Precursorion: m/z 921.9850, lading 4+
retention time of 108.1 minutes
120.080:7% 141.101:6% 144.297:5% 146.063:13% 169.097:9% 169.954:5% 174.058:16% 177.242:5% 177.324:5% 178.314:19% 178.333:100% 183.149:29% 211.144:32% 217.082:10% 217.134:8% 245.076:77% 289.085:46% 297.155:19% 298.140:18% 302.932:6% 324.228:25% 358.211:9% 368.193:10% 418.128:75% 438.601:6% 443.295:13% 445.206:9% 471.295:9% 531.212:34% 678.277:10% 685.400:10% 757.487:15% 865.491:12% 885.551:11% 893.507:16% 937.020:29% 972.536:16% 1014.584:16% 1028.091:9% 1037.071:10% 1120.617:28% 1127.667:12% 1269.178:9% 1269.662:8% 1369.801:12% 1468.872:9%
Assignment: (+42.01)-MDELFPLIFPAEPAQASGPYVEIIEQPK(+229.16)QR, confident, 99%
PTMs: acetylation on the N-terminus and a TMT 6/10/11-plex tag on K28 | Calculated monoisotopic mass: 3683.9112 Da | Mass error: -0.1 ppm | Bonds covered: 16 of 29 | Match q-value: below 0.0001 | Protein: Transcription factor p65 (RELA, Q04206) | Protein positions: 1-30 | Order not fixed by the main ion series: P6-F9, P10-E12, P13-Q15, G18-Y20, E22-I23, P27-R30
Ion assignments:
120.080 → F immonium
141.101 → internal-PA-CO
146.063 → a1
169.097 → internal-PA
174.058 → b1
183.149 → internal-PL-CO
211.144 → internal-PL
217.082 → internal-DE-CO
245.076 → internal-DE
289.085 → b2
297.155 → internal-PAQ
298.140 → internal-PAE
324.228 → internal-PLI
358.211 → internal-LFP
368.193 → internal-PAQA
418.128 → b3
445.206 → internal-FPAE
471.295 → internal-LFPL
531.212 → b4
678.277 → b5
685.400 → y9²⁺
757.487 → y4
885.551 → y5
893.507 → y13²⁺
937.020 → y14²⁺
972.536 → y15²⁺
1014.584 → y6
1120.617 → y18²⁺
1127.667 → y7
1269.178 → y21²⁺
1369.801 → y9
1468.872 → y10

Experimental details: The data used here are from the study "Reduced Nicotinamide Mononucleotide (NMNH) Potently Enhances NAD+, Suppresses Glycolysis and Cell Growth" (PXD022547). Organism(s): Homo sapiens. Protease used: trypsin. MS/MS on Orbitrap Fusion Lumos, fragmentation by HCD.